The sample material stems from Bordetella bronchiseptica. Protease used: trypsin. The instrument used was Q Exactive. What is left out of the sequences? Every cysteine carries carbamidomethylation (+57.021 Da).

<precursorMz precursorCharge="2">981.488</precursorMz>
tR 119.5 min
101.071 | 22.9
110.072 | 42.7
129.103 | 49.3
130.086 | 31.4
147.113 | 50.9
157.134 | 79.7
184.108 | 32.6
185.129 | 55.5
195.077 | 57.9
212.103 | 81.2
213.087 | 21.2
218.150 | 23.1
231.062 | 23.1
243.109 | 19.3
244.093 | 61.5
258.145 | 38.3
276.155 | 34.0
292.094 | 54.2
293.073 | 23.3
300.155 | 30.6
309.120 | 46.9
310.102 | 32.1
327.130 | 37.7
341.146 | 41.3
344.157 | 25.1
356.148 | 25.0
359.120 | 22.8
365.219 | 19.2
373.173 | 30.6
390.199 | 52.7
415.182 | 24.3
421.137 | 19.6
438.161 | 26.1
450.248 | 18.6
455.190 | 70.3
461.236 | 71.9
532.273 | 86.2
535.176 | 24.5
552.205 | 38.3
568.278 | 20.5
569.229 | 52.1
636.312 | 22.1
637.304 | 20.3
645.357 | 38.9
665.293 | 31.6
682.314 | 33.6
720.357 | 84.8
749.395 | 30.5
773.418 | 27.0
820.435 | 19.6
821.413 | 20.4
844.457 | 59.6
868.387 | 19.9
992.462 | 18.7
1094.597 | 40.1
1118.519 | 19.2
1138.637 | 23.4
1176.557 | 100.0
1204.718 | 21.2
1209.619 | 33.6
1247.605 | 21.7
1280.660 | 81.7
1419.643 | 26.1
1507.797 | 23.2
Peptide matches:
* NPDQNIADLHAQIAANEK	near certain
Elemental formula: C82H132N26O30 | Monoisotopic mass: 1960.9603 Da | Share of listed intensity explained: 71% | Cleavages seen: 15 of 17 | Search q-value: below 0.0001 | From protein: Hydantoinase B/oxoprolinase (L490_2794, A0ABR4RJK1) | Order not fixed by the main ion series: N1-P2, L9-H10
Fragment assignments:
101.071 | 22.9 <imm. Q>
110.072 | 42.7 <imm. H>
129.103 | 49.3 <y1-18>
130.086 | 31.4 <y1-17>
147.113 | 50.9 <y1>
157.134 | 79.7 <internal IA-28>
184.108 | 32.6 <a2>
185.129 | 55.5 <internal IA>
195.077 | 57.9 <b2-17>
212.103 | 81.2 <b2>
213.087 | 21.2 <internal PD>
218.150 | 23.1 <n/a>
231.062 | 23.1 <n/a>
243.109 | 19.3 <internal QN>
244.093 | 61.5 <internal DQ>
258.145 | 38.3 <y2-18>
276.155 | 34.0 <y2>
292.094 | 54.2 <n/a>
293.073 | 23.3 <n/a>
300.155 | 30.6 <internal IAD>
309.120 | 46.9 <b3-18>
310.102 | 32.1 <b3-17>
327.130 | 37.7 <b3>
341.146 | 41.3 <internal PDQ>
344.157 | 25.1 <n/a>
356.148 | 25.0 <n/a>
359.120 | 22.8 <n/a>
365.219 | 19.2 <n/a>
373.173 | 30.6 <y3-17>
390.199 | 52.7 <y3>
415.182 | 24.3 <n/a>
421.137 | 19.6 <n/a>
438.161 | 26.1 <b4-17>
450.248 | 18.6 <internal LHAQ>
455.190 | 70.3 <b4>
461.236 | 71.9 <y4>
532.273 | 86.2 <y5>
535.176 | 24.5 <n/a>
552.205 | 38.3 <b5-17>
568.278 | 20.5 <n/a>
569.229 | 52.1 <b5>
636.312 | 22.1 <n/a>
637.304 | 20.3 <n/a>
645.357 | 38.9 <y6>
665.293 | 31.6 <b6-17>
682.314 | 33.6 <b6>
720.357 | 84.8 <n/a>
749.395 | 30.5 <n/a>
773.418 | 27.0 <y7>
820.435 | 19.6 <n/a>
821.413 | 20.4 <n/a>
844.457 | 59.6 <y8>
868.387 | 19.9 <b8>
992.462 | 18.7 <n/a>
1094.597 | 40.1 <y10>
1118.519 | 19.2 <b10>
1138.637 | 23.4 <n/a>
1176.557 | 100.0 <n/a>
1204.718 | 21.2 <n/a>
1209.619 | 33.6 <y11>
1247.605 | 21.7 <n/a>
1280.660 | 81.7 <y12>
1419.643 | 26.1 <n/a>
1507.797 | 23.2 <y14>